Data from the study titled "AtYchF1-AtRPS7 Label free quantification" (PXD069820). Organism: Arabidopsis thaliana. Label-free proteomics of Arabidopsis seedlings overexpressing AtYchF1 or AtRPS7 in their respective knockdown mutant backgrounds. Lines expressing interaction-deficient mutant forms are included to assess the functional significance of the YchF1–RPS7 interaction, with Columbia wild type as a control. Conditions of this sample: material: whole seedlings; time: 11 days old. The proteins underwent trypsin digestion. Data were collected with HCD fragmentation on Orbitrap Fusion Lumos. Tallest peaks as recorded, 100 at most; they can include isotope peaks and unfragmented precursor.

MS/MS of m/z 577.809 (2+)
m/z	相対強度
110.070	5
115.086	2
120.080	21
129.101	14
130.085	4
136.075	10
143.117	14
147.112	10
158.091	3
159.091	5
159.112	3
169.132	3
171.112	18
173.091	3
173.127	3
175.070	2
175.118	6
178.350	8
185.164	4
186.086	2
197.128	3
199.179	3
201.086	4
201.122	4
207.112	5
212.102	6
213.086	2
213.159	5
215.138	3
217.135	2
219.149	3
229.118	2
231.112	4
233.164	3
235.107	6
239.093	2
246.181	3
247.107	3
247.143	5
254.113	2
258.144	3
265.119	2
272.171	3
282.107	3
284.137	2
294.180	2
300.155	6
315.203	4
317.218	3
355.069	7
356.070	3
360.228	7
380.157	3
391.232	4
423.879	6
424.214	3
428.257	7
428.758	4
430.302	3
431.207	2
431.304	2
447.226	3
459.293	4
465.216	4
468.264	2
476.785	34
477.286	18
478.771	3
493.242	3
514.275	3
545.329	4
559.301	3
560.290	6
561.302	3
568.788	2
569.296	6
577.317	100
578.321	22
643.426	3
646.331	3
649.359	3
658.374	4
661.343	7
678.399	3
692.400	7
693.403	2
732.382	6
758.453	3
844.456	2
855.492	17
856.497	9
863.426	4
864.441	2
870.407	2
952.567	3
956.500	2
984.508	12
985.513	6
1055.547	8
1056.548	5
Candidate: VAEYFDLAVK
Conf.: 99%
PTMs: none
Chemical formula: C55H83N11O16
Calculated monoisotopic mass: 1153.6019 Da
Share of listed intensity explained: 26%
Backbone bonds with an ion: 9 of 9
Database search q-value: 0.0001
Order taken from the database: none
Assigned peaks: y1 +K (147.11), y2 +V (246.18), y3 +A (317.22), y4 +L (430.30), y5 +D (545.33), y6 +F (692.40), y8 +EY (984.51), y9 +A (1055.55), b2 +VA (171.11), b3 +E (300.16), y1-H2O (129.10), y1-NH3 (130.09), a2 (143.12), prec-NH3^2 (569.30), internal FDLA (447.23), imm F (120.08), imm Y (136.08), y6 13C (693.40), y8 13C (985.51), y9 13C (1056.55)